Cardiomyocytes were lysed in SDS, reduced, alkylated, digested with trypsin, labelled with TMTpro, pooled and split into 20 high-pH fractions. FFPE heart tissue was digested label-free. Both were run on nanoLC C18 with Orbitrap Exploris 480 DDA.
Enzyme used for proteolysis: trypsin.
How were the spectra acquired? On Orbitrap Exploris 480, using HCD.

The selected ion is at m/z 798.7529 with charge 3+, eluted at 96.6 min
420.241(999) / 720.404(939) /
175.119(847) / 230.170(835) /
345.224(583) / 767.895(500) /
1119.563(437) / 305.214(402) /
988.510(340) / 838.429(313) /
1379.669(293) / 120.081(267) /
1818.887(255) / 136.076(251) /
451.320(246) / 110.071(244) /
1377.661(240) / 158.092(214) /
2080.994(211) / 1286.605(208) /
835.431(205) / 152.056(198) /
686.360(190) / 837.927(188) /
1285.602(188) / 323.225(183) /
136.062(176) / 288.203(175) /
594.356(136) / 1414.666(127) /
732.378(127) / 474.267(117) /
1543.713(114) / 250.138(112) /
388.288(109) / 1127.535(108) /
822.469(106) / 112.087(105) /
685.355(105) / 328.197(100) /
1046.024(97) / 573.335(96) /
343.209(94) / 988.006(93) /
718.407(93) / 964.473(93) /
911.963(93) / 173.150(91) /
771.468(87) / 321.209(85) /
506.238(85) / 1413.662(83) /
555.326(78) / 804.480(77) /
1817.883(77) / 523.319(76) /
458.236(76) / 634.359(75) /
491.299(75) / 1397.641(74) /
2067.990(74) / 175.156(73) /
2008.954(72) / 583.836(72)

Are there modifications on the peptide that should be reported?
Yes. Mods: a TMTpro tag on the N-terminus, deamidation on N1 and a TMTpro tag on K2.

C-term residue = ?
Arginine, symbol R.

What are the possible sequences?
[+304.2071]-N[+0.9840]K[+304.2071]EQGTYEDFVEGLR
Chance of being right: 99%
Other possibilities: nothing close

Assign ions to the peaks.
420.241 = b1; 720.404 = y6; 175.119 = y1; 345.224 = y3; 305.214 = whole tag; 838.429 = b9^2+ isotope; 120.081 = Imm-F; 136.076 = Imm-Y; 158.092 = y1-NH3; 1286.605 = y11 isotope; 835.431 = y7; 837.927 = b9^2+; 1285.602 = y11; 288.203 = y2; 1414.666 = y12 isotope; 474.267 = y4; 1127.535 = y9; 112.087 = Imm-R-NH3; 328.197 = y3-NH3; 573.335 = y5; 988.006 = y14^2+; 964.473 = y8; 1413.662 = y12; 555.326 = b4^2+; 634.359 = b6^2+; 491.299 = b3^2+; 583.836 = b5^2+

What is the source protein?
Myosin light chain 4 (MYL4, P12829), residues 126 to 140.

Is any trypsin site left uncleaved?
1 missed, following K2.

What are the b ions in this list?
b1, b3, b4, b5, b6 and b9.